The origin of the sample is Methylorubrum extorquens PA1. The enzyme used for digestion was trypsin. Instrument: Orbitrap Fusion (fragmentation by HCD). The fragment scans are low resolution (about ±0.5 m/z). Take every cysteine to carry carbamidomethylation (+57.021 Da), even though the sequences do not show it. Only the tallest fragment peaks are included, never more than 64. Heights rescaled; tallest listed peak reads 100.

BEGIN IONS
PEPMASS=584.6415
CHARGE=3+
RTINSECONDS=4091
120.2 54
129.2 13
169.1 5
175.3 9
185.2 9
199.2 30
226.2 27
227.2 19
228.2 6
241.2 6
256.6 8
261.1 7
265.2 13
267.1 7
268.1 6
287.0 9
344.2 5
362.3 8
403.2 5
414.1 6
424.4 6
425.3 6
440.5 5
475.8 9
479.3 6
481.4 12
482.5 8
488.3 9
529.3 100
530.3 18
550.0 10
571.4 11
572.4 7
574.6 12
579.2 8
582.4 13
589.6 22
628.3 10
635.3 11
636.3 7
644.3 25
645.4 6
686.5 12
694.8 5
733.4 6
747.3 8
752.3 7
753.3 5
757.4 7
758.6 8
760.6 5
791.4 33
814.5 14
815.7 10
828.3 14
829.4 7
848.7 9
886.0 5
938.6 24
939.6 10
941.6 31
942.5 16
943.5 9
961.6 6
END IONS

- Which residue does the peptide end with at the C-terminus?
  R, arginine.

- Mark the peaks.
  120.2 -> Imm-F, 175.3 -> y_1, 265.2 -> y_4++, 481.4 -> b_8++, 488.3 -> b_4, 529.3 -> y_4, 530.3 -> y_4 13C, 571.4 -> b_5-H2O, 582.4 -> y_9++, 589.6 -> b_5, 644.3 -> y_5, 645.4 -> y_5 13C, 686.5 -> b_6, 791.4 -> y_6, 814.5 -> b_7, 938.6 -> y_7, 939.6 -> y_7 13C, 961.6 -> b_8

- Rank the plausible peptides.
  KVLFTPQFFDPQER
Match confidence: 99%